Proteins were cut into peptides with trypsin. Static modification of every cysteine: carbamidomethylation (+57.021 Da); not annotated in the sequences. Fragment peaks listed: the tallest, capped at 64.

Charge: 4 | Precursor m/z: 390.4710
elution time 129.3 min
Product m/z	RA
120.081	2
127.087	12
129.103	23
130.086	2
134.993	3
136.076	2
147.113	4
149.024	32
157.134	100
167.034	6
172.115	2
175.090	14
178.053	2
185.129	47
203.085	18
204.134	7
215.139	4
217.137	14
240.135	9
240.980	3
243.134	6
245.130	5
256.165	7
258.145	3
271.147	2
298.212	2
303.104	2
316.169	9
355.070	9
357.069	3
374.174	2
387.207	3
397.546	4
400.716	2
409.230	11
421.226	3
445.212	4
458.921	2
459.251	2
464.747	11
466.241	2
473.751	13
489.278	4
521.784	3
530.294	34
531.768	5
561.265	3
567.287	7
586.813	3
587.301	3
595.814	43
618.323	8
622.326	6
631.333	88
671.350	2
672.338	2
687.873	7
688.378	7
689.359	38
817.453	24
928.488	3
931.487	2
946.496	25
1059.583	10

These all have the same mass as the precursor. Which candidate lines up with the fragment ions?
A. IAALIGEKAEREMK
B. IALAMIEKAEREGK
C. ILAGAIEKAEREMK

Best fit: B
Totals of matched b and y ions: 7 for A, 20 for B and 4 for C.

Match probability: 0.99
Identified fragments: y1 at 147.113; y2 at 204.134; y4 at 489.278; y5 at 618.323; y6 at 689.359; y7 at 817.453; y7 2+ at 409.230; y8 at 946.496; y8 2+ at 473.751; y8 3+ at 316.169; y9 at 1059.583; y9 2+ at 530.294; y10 2+ at 595.814; y10 3+ at 397.546; y11 2+ at 631.333; y11 3+ at 421.226; y12 2+ at 687.873; y12 3+ at 458.921; b2 at 185.129; b3 at 298.212; y1-H2O at 129.103; y1-NH3 at 130.086; y6-H2O at 671.350; y6-NH3 at 672.338; y7-NH3 2+ at 400.716; y8-H2O at 928.488; y8-H2O 2+ at 464.747; y9-NH3 2+ at 521.784; y10-H2O 2+ at 586.813; y10-NH3 2+ at 587.301; y11-H2O 2+ at 622.326; a2 at 157.134; int. AM-CO at 175.090; int. AM at 203.085; int. IE-CO at 215.139; int. MI-CO at 217.137; int. EK-H2O at 240.135; int. IE at 243.134; int. MI at 245.130; int. ALA at 256.165; int. EK at 258.145; int. MIE at 374.174; int. ALAM at 387.207; int. AMIE at 445.212; y12 2+ isotope at 688.378